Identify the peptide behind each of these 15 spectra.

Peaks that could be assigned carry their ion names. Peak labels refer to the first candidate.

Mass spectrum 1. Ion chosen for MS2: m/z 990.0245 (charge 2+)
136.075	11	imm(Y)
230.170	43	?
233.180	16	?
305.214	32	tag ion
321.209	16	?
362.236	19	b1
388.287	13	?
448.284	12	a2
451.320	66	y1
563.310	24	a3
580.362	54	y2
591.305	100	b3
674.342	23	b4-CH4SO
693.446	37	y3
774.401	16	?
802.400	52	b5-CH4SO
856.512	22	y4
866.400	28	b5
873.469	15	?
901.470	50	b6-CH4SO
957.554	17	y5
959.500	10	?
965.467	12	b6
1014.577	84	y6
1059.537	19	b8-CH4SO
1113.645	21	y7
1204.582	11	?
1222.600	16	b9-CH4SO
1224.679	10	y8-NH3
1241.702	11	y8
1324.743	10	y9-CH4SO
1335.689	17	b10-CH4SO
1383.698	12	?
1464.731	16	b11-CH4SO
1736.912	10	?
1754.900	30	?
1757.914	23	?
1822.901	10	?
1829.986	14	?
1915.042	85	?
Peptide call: [TMTpro]-GNDM[Oxidation]QVGTYIEK[TMTpro] (99%)
Error: +0.9 ppm | Backbone bonds with an ion: 10 of 11

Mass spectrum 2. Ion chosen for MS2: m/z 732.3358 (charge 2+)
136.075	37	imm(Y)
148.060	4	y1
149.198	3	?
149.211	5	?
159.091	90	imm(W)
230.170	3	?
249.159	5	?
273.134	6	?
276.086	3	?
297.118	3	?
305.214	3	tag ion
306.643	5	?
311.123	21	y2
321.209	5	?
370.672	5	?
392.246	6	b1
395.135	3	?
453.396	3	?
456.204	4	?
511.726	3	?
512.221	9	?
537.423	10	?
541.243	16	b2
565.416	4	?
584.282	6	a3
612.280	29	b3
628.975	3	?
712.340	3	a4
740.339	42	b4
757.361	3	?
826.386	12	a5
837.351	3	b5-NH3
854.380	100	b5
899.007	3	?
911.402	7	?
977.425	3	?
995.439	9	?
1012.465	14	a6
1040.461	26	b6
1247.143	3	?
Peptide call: [+304.2071]-SC[+45.9877]AQNWIYE (90%)

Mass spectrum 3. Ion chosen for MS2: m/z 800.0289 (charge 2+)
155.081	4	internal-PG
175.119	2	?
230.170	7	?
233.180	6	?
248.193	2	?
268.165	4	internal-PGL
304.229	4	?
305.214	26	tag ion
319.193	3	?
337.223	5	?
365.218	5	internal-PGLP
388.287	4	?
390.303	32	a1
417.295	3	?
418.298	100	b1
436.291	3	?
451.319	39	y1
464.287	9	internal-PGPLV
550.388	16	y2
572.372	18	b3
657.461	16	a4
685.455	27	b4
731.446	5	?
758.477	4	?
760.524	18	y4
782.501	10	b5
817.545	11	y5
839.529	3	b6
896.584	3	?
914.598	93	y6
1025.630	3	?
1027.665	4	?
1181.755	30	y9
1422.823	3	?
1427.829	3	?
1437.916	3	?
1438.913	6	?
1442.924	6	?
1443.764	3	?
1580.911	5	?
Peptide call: [TMTpro]-LPGLPGPLVK[TMTpro] (99%)
Error: +1.0 ppm | Backbone bonds with an ion: 7 of 9

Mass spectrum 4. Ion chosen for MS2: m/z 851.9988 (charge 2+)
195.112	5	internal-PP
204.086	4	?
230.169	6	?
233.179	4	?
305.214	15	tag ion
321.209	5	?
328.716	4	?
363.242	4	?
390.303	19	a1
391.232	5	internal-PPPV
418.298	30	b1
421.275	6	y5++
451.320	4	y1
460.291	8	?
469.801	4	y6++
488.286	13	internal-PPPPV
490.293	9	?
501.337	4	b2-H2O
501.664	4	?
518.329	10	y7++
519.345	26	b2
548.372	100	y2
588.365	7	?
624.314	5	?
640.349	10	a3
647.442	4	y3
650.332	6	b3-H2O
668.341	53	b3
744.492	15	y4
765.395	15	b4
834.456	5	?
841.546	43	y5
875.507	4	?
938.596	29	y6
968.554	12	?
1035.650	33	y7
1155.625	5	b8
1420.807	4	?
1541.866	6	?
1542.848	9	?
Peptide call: [+304.2071]-ITC[+45.9877]PPPPVPK[+304.2071] (90%)

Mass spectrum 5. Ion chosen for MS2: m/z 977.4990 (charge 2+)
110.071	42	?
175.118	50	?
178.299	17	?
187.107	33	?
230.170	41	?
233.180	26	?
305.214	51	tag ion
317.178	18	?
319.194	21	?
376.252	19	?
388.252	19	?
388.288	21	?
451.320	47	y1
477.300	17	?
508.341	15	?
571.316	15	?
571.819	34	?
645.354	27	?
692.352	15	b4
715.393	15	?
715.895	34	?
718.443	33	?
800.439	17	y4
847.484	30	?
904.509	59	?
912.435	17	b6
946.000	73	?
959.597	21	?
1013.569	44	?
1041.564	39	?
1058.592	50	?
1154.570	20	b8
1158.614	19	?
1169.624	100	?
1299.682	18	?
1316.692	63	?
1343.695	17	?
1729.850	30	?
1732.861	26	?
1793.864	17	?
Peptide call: [+304.2071]-GENSYGLETVC[+45.9877]K[+304.2071] (90%)

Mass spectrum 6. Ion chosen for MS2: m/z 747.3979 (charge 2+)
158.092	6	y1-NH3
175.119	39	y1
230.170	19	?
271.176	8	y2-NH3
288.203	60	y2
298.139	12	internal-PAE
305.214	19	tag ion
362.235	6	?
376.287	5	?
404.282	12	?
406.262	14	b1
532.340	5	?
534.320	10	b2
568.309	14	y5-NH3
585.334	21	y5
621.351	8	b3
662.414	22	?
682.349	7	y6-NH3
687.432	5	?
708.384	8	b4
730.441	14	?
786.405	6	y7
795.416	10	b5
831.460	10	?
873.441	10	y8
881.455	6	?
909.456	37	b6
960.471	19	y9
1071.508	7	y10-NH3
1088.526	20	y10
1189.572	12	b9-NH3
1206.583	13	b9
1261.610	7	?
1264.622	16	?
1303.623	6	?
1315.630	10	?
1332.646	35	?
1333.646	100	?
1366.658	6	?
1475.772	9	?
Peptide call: [TMTpro]-TQSSSNPAELR (99%)
Error: +0.4 ppm | Backbone bonds with an ion: 8 of 10

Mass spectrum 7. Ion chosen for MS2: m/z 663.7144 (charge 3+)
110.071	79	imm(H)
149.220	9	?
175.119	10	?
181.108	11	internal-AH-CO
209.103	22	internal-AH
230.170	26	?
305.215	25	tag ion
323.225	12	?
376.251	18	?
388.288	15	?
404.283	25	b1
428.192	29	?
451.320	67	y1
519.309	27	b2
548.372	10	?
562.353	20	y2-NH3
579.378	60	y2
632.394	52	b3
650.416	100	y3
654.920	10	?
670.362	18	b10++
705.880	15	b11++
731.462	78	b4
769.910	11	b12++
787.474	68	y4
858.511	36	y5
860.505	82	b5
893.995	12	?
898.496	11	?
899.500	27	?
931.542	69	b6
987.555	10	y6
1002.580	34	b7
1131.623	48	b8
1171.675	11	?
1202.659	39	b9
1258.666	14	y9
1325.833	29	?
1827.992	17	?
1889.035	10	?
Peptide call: [TMTpro]-VDLVEAAEAHAQK[TMTpro] (99%)
Error: +1.3 ppm | Backbone bonds with an ion: 12 of 12

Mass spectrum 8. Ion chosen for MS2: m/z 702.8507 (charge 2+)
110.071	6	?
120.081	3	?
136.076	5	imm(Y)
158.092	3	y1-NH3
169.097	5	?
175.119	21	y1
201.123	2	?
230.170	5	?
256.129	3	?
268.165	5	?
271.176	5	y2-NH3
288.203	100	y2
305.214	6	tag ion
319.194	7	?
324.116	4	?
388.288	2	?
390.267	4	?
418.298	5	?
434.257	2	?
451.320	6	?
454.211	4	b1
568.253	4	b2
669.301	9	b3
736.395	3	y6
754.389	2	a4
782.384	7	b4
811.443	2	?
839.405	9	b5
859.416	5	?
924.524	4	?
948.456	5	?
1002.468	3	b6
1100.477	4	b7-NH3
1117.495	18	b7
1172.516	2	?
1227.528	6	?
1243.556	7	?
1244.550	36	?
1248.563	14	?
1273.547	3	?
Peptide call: [+304.2071]-C[+45.9877]NTLGYDIR (90%)

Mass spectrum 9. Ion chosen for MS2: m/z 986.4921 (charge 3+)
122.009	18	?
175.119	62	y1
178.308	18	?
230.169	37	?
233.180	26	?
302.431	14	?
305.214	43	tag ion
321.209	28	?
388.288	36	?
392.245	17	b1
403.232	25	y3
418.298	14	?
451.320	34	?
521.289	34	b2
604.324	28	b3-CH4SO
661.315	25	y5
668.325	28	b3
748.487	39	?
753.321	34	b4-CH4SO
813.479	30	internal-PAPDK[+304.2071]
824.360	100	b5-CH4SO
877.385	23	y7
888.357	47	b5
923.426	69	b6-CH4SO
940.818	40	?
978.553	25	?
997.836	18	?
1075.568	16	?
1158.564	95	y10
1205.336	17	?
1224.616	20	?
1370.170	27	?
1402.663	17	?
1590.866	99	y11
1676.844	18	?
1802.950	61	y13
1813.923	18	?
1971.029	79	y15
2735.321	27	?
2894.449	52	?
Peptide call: [+304.2071]-SEM[+15.9949]C[+45.9877]AVPAPDK[+304.2071]PALSEEEVER (90%)

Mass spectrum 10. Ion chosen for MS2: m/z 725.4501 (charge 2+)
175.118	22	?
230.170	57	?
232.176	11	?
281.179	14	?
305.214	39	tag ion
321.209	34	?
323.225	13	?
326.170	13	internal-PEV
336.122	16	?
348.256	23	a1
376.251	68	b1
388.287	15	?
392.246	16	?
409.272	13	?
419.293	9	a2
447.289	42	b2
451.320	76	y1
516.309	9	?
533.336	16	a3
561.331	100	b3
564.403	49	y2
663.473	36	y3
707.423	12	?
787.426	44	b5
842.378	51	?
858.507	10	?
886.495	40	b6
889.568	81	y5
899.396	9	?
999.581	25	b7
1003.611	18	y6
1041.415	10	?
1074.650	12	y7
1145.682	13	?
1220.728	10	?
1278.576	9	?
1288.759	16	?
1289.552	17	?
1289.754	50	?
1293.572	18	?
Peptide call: [TMTpro]-AANPEVLK[TMTpro] (99%)
Error: +0.6 ppm | Backbone bonds with an ion: 6 of 7

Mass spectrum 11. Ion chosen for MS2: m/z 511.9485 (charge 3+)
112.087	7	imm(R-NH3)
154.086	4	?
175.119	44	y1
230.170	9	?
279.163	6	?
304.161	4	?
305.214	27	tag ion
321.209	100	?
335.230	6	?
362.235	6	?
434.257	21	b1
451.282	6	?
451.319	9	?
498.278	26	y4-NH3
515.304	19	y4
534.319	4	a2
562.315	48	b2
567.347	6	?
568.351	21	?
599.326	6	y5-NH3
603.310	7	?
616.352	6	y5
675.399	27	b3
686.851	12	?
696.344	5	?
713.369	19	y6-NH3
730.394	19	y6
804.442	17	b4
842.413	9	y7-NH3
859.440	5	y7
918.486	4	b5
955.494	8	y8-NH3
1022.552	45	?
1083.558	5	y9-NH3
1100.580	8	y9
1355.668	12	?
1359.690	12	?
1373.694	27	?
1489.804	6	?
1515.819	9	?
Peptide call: [TMTpro]-EQLENTPSRR (99%)
Error: +0.3 ppm | Backbone bonds with an ion: 7 of 9

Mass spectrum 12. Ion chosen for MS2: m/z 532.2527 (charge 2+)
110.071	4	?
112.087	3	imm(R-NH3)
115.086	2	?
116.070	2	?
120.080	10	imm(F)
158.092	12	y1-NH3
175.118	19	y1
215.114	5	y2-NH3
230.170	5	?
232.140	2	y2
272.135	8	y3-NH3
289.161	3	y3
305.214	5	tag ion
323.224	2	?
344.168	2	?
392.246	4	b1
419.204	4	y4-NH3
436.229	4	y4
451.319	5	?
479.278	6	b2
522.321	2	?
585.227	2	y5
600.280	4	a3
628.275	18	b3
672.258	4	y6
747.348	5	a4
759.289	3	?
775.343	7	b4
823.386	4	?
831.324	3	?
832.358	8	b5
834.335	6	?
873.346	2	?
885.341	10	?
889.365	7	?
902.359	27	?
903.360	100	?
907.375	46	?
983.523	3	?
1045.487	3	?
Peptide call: [+304.2071]-SSC[+45.9877]FGGR (90%)

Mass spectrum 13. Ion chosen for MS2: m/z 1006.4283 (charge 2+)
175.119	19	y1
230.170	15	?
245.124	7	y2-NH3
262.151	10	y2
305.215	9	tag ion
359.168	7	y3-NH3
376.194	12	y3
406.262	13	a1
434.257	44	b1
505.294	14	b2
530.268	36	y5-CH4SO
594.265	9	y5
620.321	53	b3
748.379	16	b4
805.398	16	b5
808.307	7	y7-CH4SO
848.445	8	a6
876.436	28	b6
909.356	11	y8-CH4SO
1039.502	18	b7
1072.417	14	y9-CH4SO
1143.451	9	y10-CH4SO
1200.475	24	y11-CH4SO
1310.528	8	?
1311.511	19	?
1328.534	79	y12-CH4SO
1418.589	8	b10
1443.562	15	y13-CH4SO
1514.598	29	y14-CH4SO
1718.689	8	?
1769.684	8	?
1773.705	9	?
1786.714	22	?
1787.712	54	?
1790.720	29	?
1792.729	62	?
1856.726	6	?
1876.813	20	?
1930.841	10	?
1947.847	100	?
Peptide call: [+304.2071]-EADQGAYTC[+45.9877]EAM[+15.9949]NSR (90%)

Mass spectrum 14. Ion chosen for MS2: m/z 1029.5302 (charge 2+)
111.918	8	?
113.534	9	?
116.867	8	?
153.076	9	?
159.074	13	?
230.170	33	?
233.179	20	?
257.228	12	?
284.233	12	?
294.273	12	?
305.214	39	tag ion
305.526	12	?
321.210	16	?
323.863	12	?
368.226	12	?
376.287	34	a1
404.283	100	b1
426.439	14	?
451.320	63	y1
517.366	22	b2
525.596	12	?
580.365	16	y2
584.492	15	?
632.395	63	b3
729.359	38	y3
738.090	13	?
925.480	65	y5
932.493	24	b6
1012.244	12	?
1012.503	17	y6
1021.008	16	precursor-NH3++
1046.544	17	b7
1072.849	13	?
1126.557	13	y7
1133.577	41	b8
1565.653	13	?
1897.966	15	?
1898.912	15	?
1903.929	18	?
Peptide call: [+304.2071]-VLDANDNSPVC[+45.9877]EK[+304.2071] (90%)

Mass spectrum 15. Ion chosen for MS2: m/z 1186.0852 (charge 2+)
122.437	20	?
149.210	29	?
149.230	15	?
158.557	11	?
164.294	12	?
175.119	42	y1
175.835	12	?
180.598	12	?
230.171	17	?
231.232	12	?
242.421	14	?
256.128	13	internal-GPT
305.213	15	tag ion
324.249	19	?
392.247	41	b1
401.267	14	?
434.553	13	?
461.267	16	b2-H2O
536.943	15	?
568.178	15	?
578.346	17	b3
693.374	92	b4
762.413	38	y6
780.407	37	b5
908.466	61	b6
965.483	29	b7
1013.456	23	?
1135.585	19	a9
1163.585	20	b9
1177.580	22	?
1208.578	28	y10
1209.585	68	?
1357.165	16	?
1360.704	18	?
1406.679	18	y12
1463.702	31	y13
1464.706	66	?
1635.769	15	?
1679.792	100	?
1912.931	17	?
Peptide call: [+304.2071]-SSVDSQGPTPVC[+45.9877]TPTFLER (90%)

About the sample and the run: Sample source (organism): Mus musculus. The proteins had been digested by trypsin. The data come from Orbitrap Fusion Lumos.